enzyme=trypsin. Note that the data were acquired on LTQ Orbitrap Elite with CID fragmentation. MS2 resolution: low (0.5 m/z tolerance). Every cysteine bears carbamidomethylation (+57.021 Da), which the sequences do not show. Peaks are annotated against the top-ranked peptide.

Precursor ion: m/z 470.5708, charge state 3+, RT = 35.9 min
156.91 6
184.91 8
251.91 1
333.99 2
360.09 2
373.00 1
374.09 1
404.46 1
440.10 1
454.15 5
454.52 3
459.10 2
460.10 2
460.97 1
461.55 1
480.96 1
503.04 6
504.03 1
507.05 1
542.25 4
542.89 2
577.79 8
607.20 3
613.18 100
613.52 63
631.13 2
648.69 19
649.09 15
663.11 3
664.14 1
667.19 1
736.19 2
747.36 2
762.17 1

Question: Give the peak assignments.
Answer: 156.91 a2 | 184.91 b2 | 454.15 b9²⁺ | 503.04 y4 | 504.03 y4 13C | 542.25 y9²⁺ | 577.79 y10²⁺ | 613.18 y11²⁺ | 648.69 y12²⁺ | 663.11 y5 | 664.14 y5 13C

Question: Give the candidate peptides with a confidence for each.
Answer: LAAAAHIVCPYSH [0.99]

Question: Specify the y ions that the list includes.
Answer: y4, y5, y9, y10, y11 and y12.

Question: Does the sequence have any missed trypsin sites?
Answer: The peptide contains none.